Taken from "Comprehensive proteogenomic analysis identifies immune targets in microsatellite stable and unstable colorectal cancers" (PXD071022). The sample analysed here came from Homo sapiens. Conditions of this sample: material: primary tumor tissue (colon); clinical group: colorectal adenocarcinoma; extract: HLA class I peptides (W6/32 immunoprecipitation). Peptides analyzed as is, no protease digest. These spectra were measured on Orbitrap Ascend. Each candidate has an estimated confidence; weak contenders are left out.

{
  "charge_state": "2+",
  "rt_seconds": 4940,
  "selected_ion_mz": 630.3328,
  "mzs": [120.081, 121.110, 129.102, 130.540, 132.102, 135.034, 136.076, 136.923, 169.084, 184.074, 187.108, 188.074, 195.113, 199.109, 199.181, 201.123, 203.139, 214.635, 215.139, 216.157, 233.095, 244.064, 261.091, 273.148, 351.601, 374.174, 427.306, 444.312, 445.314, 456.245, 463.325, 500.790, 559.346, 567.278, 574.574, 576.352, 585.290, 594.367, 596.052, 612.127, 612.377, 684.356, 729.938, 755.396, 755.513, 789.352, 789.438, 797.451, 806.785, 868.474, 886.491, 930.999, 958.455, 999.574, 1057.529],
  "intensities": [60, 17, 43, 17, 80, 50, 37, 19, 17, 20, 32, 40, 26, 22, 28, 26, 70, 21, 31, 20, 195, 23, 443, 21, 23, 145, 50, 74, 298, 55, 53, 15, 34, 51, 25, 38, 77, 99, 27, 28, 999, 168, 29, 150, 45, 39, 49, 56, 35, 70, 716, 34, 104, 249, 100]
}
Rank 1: MELPTEKEVAL
Confidence in the match: 0.99
Modifications: none; Monoisotopic mass: 1258.6479 Da; Precursor error: +2.5 ppm; Share of listed intensity explained: 49%; Protein: Microtubule-associated protein 4 (MAP4, P27816); Residues: 306-316; Taxon: Homo sapiens
Fragment assignments:
132.102: y1
199.109: internal PT
203.139: y2
233.095: a2
261.091: b2
374.174: b3
456.245: internal PTEK
559.346: y5
585.290: internal PTEKE
684.356: internal PTEKEV
789.438: y7
868.474: y8-18
886.491: y8
958.455: b8
999.574: y9
1057.529: b9